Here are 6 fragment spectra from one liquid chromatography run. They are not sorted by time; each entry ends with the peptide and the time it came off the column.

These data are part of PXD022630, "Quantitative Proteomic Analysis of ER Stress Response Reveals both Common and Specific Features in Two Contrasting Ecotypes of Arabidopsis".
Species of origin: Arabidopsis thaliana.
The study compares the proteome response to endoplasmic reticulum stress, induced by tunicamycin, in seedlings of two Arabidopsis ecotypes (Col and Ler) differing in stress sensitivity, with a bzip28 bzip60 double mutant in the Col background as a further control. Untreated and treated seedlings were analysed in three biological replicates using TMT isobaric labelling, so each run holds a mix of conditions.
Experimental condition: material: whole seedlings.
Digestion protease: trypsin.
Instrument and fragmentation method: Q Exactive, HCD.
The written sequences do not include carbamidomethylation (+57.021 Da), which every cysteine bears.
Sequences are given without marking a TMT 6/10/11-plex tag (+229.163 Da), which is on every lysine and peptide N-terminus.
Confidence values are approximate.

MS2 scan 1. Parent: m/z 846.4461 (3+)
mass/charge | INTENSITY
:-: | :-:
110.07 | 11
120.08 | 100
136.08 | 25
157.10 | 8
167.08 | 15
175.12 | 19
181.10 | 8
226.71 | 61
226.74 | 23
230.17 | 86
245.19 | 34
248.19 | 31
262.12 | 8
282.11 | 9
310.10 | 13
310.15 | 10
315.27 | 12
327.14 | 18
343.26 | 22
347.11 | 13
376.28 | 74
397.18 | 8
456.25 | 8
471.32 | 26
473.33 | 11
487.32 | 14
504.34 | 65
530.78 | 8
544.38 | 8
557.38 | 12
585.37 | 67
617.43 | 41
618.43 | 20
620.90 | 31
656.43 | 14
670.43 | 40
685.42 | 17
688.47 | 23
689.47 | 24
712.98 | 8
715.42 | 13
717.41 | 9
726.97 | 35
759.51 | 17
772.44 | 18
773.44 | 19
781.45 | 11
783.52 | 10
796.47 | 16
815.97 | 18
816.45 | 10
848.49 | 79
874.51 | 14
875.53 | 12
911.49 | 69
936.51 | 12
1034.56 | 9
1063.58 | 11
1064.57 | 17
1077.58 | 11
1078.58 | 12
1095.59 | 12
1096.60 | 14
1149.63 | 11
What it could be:
1) LQNPNDPSFFNCDAALQK (0.99)
Peaks accounted for:
120.08,imm F
230.17,intact tag
262.12,int FN
315.27,a1
327.14,int PND
343.26,b1
347.11,int CDA
376.28,y1
471.32,b2
487.32,y2-NH3
504.34,y2
557.38,a3
585.37,b3
617.43,y3
618.43,y3 iso1
688.47,y4
759.51,y5
796.47,b5
911.49,b6
1034.56,y7
1077.58,b8-H2O
1078.58,b8-NH3
1095.59,b8
1096.60,b8 iso1
Retention time: 33.3 min

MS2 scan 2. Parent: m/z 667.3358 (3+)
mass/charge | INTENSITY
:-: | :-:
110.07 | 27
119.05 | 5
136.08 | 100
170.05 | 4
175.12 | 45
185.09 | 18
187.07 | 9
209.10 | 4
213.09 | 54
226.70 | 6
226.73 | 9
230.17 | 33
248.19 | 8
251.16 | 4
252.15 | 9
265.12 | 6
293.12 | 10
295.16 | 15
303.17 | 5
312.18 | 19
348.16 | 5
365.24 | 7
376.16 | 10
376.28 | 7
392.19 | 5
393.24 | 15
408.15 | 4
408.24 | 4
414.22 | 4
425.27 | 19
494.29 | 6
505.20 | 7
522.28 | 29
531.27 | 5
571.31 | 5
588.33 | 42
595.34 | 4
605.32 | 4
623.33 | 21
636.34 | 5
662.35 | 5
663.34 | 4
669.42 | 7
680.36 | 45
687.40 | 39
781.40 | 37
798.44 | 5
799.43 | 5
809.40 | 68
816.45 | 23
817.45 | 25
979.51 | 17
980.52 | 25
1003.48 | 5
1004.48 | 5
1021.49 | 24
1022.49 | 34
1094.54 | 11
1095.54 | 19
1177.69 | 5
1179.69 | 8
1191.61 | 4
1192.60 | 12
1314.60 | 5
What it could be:
1) YETGEPDYEVYLHR (0.99)
Peaks accounted for:
110.07,imm H
136.08,imm Y
175.12,y1
185.09,int PD-CO
187.07,int GE
213.09,int PD
230.17,intact tag
251.16,int LH
265.12,int YE-CO
293.12,int YE
295.16,y2-NH3
312.18,y2
365.24,a1
376.16,int PDY
392.19,int YEV
393.24,b1
408.15,int DYE
408.24,y3-NH3
414.22,int YLH
425.27,y3
494.29,a2
505.20,int EPDY
522.28,b2
588.33,y4
595.34,a3
605.32,b3-H2O
623.33,b3
680.36,b4
687.40,y5
781.40,a5
798.44,y6-H2O
809.40,b5
816.45,y6
979.51,y7
1003.48,b7-H2O
1004.48,b7-H2O iso1
1021.49,b7
1094.54,y8
Retention time: 22.0 min

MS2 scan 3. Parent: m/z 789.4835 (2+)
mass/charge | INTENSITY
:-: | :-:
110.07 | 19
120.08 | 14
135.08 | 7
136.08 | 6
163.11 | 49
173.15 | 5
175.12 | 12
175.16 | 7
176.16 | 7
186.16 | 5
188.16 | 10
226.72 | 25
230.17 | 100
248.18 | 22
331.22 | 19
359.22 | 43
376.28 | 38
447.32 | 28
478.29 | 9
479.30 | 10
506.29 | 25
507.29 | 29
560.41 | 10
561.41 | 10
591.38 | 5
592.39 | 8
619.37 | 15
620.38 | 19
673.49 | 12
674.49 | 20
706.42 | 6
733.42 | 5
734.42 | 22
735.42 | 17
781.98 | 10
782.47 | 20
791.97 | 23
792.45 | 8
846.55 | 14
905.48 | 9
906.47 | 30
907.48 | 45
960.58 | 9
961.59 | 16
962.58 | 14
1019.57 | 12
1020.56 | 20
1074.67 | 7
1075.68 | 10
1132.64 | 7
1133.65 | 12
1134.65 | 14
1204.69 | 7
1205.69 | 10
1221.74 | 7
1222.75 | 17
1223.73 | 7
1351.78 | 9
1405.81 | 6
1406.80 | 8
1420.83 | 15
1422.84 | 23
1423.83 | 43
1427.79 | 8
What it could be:
1) EFLNGDLIAK (0.99)
Peaks accounted for:
120.08,imm F
230.17,intact tag
331.22,a1
359.22,b1
376.28,y1
447.32,y2
478.29,a2
506.29,b2
560.41,y3
591.38,a3
619.37,b3
673.49,y4
733.42,b4
905.48,b6
Retention time: 34.5 min

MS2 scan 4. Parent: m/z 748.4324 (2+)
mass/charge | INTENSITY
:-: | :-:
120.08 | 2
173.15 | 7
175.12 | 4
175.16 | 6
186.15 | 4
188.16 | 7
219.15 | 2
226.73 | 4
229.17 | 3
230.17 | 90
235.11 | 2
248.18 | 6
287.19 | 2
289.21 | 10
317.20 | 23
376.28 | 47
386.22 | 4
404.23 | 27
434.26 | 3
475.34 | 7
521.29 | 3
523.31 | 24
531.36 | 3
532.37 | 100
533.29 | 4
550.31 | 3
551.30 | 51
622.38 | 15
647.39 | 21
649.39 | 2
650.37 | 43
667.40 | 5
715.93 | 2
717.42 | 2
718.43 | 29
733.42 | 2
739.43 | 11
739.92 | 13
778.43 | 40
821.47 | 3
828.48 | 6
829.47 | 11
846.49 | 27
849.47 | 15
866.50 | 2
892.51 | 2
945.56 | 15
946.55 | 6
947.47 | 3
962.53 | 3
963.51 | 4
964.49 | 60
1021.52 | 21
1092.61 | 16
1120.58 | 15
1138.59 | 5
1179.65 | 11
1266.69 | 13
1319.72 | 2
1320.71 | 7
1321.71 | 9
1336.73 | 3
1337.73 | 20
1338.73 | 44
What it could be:
1) SSFVQADGVK (0.90)
Peaks accounted for:
120.08,imm F
230.17,intact tag
235.11,int SF
289.21,a1
317.20,b1
376.28,y1
386.22,b2-H2O
404.23,b2
475.34,y2
523.31,a3
532.37,y3
533.29,b3-H2O
551.30,b3
622.38,a4
647.39,y4
650.37,b4
718.43,y5
739.43,precursor-H2O^2
739.92,precursor-NH3^2
778.43,b5
821.47,a6
828.48,y6-H2O
829.47,y6-NH3
846.49,y6
849.47,b6
945.56,y7
946.55,y7 iso1
947.47,b7-NH3
964.49,b7
1021.52,b8
1120.58,b9
1179.65,y9
Retention time: 17.5 min

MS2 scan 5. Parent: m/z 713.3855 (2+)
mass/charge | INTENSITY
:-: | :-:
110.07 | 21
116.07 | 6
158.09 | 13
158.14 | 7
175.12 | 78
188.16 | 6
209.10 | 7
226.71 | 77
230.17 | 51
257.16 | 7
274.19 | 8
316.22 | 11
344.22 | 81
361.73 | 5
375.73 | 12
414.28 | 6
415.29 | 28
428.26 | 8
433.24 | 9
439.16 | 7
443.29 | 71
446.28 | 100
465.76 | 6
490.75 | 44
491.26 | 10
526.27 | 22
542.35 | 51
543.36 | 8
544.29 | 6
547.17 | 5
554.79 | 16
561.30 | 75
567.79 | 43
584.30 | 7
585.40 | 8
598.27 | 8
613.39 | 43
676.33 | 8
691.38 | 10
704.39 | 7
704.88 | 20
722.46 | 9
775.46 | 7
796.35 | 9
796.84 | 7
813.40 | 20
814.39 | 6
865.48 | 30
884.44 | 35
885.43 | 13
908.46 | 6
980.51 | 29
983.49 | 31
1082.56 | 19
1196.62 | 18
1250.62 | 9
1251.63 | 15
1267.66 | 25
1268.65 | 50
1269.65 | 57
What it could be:
1) NVVAHDDATVR (0.90)
Peaks accounted for:
110.07,imm H
158.09,y1-NH3
175.12,y1
209.10,int AH
230.17,intact tag
257.16,y2-NH3
274.19,y2
316.22,a1
344.22,b1
375.73,b5^2
415.29,a2
428.26,y4-H2O
433.24,b6^2
439.16,int AHDD
443.29,b2
446.28,y4
490.75,b7^2
491.26,b7^2 iso1
526.27,b8^2
542.35,b3
543.36,b3 iso1
561.30,y5
567.79,b9-H2O^2
585.40,a4
613.39,b4
676.33,y6
704.39,precursor-H2O^2
704.88,precursor-NH3^2
796.35,y7-NH3
813.40,y7
814.39,y7 iso1
865.48,b6
884.44,y8
885.43,y8 iso1
980.51,b7
983.49,y9
1082.56,y10
Retention time: 7.2 min

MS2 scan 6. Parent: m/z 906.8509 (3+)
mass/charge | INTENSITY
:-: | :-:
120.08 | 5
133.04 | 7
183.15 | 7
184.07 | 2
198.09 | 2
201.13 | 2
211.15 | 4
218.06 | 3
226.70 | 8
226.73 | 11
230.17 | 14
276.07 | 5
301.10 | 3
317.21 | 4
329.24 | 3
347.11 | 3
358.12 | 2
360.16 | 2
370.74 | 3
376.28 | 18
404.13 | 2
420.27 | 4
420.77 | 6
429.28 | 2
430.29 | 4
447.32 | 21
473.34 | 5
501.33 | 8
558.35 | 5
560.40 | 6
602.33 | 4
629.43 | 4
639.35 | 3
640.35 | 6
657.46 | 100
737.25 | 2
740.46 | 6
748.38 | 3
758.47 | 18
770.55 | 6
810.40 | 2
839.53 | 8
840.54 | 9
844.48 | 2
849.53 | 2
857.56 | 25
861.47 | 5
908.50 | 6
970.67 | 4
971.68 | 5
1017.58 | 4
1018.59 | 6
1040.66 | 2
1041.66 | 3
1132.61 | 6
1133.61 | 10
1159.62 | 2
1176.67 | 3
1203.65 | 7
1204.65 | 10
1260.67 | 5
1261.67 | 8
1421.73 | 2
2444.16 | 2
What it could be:
1) SLAGVTVCDAGCGTGLLSIPLAK (0.99)
Peaks accounted for:
133.04,imm C(cam)
183.15,int IP-CO
201.13,int VT
211.15,int IP
218.06,int GC
230.17,intact tag
276.07,int CD
317.21,b1
329.24,y4^2
347.11,int CDA
376.28,y1
404.13,int CDAG
420.77,y6-NH3^2
430.29,b2
447.32,y2
473.34,a3
501.33,b3
558.35,b4
560.40,y3
657.46,y4
740.46,b6-H2O
758.47,b6
770.55,y5
839.53,b7-H2O
840.54,y6-NH3
857.56,b7
970.67,y7
1017.58,b8
1132.61,b9
1203.65,b10
1204.65,b10 iso1
1260.67,b11
Retention time: 47.1 min